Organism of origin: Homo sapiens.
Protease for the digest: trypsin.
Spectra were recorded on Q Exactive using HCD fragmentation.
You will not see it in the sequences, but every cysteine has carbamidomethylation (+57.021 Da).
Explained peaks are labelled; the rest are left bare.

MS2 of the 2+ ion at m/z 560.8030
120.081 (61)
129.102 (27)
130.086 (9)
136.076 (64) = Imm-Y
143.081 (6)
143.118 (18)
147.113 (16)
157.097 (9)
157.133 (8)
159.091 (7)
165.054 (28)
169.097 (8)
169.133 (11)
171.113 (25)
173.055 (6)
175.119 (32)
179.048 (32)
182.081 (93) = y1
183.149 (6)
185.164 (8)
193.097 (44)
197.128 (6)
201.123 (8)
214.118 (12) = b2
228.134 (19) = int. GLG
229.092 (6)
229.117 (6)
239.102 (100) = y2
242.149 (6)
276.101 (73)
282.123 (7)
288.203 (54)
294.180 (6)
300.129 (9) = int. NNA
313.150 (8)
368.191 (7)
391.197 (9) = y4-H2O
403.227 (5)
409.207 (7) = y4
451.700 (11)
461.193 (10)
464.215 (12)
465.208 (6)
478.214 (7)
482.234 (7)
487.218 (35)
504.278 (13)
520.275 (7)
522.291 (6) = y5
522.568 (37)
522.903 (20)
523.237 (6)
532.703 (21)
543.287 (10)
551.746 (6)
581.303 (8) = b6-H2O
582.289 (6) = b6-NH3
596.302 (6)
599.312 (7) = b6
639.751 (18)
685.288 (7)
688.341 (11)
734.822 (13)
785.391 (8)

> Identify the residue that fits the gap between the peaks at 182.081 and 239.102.
Peak-to-peak difference 57.021; matches glycine (G), residue mass 57.021.

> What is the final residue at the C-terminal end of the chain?
Y = tyrosine.

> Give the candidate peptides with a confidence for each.
VNNASLIGLGY
Confidence: very strong, 99%

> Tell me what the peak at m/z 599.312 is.
m/z 599.312 is due to b6, that is, the first 6 residues (VNNASL), charge 1+.